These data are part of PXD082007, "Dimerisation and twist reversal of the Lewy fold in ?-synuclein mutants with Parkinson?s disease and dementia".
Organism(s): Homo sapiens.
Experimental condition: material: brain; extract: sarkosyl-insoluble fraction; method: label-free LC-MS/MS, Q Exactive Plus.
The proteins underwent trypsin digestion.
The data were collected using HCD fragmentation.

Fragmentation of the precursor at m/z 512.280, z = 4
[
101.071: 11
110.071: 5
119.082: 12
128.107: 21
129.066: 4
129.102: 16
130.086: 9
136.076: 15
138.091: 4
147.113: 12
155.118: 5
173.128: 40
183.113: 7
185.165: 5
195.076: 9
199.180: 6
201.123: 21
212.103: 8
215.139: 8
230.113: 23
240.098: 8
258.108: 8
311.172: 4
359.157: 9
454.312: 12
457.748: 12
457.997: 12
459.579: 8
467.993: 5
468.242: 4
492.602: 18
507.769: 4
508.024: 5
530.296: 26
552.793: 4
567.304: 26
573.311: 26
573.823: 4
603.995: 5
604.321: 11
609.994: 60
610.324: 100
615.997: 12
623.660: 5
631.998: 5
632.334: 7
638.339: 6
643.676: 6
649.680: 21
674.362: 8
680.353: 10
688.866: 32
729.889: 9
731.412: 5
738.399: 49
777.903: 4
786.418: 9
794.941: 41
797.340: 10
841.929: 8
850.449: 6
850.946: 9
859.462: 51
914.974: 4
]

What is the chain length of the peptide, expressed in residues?
18 residues.

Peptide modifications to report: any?
No reportable modification.

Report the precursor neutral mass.
2045.091 Da, from (m/z − 1.00728) × 4.

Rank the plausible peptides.
VTQEIVTERSVSSRQAQK
Assignment confidence: confident, 99%
Not ruled out: none found

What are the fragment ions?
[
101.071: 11 imm. Q
110.071: 5 ?
119.082: 12 ?
128.107: 21 ?
129.066: 4 ?
129.102: 16 y1-H2O
130.086: 9 y1-NH3
136.076: 15 ?
138.091: 4 y2^2
147.113: 12 y1
155.118: 5 ?
173.128: 40 a2
183.113: 7 b2-H2O
185.165: 5 ?
195.076: 9 ?
199.180: 6 ?
201.123: 21 b2
212.103: 8 internal TQ-H2O
215.139: 8 ?
230.113: 23 internal TQ
240.098: 8 internal QE-H2O
258.108: 8 internal QE
311.172: 4 b3-H2O
359.157: 9 internal TQE
454.312: 12 ?
457.748: 12 ?
457.997: 12 ?
459.579: 8 y12^3
467.993: 5 ?
468.242: 4 ?
492.602: 18 y13^3
507.769: 4 ?
508.024: 5 p-NH3^4
530.296: 26 y14^3
552.793: 4 ?
567.304: 26 ?
573.311: 26 y15^3
573.823: 4 y10^2
603.995: 5 ?
604.321: 11 ?
609.994: 60 ?
610.324: 100 ?
615.997: 12 y16^3
623.660: 5 ?
631.998: 5 ?
632.334: 7 ?
638.339: 6 y11^2
643.676: 6 ?
649.680: 21 y17^3
674.362: 8 ?
680.353: 10 y12-NH3^2
688.866: 32 y12^2
729.889: 9 y13-NH3^2
731.412: 5 ?
738.399: 49 y13^2
777.903: 4 ?
786.418: 9 y7-H2O
794.941: 41 y14^2
797.340: 10 ?
841.929: 8 ?
850.449: 6 y15-H2O^2
850.946: 9 b15^2
859.462: 51 y15^2
914.974: 4 y16-NH3^2
]

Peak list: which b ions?
b2 and b15.